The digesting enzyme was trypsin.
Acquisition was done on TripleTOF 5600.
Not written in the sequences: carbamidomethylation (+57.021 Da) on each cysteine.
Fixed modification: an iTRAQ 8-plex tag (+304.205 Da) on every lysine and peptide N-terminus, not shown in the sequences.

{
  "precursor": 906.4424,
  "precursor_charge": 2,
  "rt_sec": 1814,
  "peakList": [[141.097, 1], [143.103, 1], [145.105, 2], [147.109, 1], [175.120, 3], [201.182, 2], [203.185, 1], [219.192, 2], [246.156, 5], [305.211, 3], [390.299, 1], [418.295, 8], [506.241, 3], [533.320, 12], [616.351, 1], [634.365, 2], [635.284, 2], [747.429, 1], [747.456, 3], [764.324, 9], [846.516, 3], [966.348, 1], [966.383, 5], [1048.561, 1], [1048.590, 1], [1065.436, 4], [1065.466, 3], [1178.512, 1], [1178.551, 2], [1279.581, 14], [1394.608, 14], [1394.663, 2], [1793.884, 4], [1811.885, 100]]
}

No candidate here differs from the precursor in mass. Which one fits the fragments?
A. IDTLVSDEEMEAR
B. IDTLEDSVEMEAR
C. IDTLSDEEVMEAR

The answer is A. The number of matched b and y ions is 16 for A, 12 for B and 11 for C.

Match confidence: secure
Fragment annotation: y1 = 175.120, y2 = 246.156, cleaved tag = 305.211, a1 = 390.299, b1 = 418.295, y4 = 506.241, b2 = 533.320, b3-H2O = 616.351, b3 = 634.365, y5 = 635.284, b4 = 747.456, y6 = 764.324, b5 = 846.516, y8 = 966.383, b7 = 1048.590, y9 = 1065.466, y10 = 1178.551, y11 = 1279.581, y12 = 1394.608